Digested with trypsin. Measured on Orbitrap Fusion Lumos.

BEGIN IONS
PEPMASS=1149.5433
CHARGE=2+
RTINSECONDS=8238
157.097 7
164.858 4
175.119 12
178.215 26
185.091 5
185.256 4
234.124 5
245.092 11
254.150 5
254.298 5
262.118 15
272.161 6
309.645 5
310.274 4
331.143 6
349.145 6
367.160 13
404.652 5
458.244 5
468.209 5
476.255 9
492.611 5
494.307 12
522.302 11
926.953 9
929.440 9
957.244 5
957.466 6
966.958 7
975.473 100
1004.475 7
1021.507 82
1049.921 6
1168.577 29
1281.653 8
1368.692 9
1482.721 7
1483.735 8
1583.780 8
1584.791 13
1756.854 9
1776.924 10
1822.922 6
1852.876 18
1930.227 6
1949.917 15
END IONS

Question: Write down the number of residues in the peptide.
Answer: 20 residues in total.

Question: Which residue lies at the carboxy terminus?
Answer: R = arginine.

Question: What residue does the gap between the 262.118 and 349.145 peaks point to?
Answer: Delta = 87.027; match: serine (S) (residue mass 87.032).

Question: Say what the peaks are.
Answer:
  175.12 y1
  1021.51 y8
  1168.58 y9
  1281.65 y10
  1368.69 y11
  1482.72 y12
  1583.78 y13
  1852.88 y16
  926.95 y16++
  1949.92 y17
  975.47 y17++
  262.12 b2
  349.15 b3
  1004.48 y8-NH3
  966.96 y17-NH3++
  245.09 b2-NH3
  331.14 b3-H2O
  234.12 a2
  157.10 internal SP-CO
  185.09 internal SP
  367.16 internal PPGD
  468.21 internal PPGDT
  1483.74 y12 iso1
  1584.79 y13 iso1

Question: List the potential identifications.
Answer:
1. NFSPPGDTNSLFPGTWYLER	confident, 99%

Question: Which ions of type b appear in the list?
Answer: b2 and b3.

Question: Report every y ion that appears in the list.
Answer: y1, y8, y9, y10, y11, y12, y13, y16 and y17.